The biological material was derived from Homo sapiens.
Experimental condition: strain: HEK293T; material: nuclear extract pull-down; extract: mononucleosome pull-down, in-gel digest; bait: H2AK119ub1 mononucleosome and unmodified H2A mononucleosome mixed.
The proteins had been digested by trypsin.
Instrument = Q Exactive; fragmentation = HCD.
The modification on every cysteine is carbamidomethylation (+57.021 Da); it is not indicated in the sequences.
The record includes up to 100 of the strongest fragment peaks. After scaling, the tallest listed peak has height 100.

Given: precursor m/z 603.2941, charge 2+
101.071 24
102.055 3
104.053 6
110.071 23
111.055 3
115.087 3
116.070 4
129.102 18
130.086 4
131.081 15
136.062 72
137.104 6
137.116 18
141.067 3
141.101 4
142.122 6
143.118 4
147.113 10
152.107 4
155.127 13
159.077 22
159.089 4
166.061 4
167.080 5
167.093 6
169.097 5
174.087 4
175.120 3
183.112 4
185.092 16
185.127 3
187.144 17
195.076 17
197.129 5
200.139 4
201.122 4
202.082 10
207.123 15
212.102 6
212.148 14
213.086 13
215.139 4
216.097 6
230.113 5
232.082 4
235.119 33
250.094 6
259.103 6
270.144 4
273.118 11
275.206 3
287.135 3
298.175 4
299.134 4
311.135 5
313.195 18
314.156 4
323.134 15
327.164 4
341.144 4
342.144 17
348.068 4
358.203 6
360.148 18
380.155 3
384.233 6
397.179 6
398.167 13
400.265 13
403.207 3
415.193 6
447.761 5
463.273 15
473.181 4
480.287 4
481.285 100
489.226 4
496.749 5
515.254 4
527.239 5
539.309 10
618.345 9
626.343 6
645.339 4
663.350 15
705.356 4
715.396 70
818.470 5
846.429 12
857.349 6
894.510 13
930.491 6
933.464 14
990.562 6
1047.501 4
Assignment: TGNSMPHPATGK(+8), firm
Modifications: a heavy SILAC label on K12 | Chemical formula: C43[13C]6H80N14[15N]2O17S | Theoretical neutral mass: 1204.5750 Da | Precursor error: -1.1 ppm | Intensity explained: 52% | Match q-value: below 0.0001 | Neutral mass: 1204.574 Da | Order not shown by the fragments: T1-G2
Peak labels:
m/z 104.053: M immonium
m/z 110.071: H immonium
m/z 131.081: a2
m/z 137.116: y1-H2O
m/z 141.067: b2-H2O
m/z 141.101: int(PA-CO)
m/z 155.127: y1
m/z 159.077: b2
m/z 169.097: int(PA)
m/z 174.087: int(NS-CO)
m/z 202.082: int(NS)
m/z 207.123: int(PH-CO)
m/z 212.102: int(ATG-H2O)
m/z 212.148: y2
m/z 230.113: int(ATG)
m/z 235.119: int(PH)
m/z 259.103: int(GNS)
m/z 270.144: int(PAT)
m/z 273.118: b3
m/z 313.195: y3
m/z 327.164: int(PATG)
m/z 342.144: b4-H2O
m/z 358.203: y7 2+
m/z 360.148: b4
m/z 384.233: y4
m/z 403.207: int(PHPA)
m/z 463.273: y5-H2O
m/z 473.181: b5-H2O
m/z 481.285: y5
m/z 515.254: y10-H2O 2+
m/z 618.345: y6
m/z 715.396: y7
m/z 846.429: y8
m/z 933.464: y9
m/z 1047.501: y10